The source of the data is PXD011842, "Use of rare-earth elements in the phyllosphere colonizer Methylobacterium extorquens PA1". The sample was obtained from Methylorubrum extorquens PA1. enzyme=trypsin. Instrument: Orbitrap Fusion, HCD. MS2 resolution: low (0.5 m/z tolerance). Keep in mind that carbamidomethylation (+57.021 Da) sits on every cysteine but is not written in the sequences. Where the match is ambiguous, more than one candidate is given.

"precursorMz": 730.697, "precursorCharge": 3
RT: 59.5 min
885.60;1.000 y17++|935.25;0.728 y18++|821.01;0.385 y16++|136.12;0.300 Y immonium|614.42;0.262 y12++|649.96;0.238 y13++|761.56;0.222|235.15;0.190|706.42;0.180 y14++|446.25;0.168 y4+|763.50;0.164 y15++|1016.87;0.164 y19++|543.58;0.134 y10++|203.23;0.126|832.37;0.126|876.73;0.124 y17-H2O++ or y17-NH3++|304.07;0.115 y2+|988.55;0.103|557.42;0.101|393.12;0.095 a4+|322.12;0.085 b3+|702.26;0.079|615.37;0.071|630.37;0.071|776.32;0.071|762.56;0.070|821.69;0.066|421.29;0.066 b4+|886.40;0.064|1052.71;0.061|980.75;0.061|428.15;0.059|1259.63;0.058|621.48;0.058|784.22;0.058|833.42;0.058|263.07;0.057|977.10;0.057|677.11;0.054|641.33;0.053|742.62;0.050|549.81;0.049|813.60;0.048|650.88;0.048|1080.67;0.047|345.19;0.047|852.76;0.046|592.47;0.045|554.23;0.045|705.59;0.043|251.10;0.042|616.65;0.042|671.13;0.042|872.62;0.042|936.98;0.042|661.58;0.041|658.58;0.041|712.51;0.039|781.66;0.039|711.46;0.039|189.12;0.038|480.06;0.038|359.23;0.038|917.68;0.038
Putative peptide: ASYVEDNLAAATGRLPDAAER
How sure: 99%
Other contenders: n/a
Modifications: none
Chemical formula: C92H148N28O34
Backbone bonds with an ion: 11 of 20
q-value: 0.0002
Observed mass: 2189.069 Da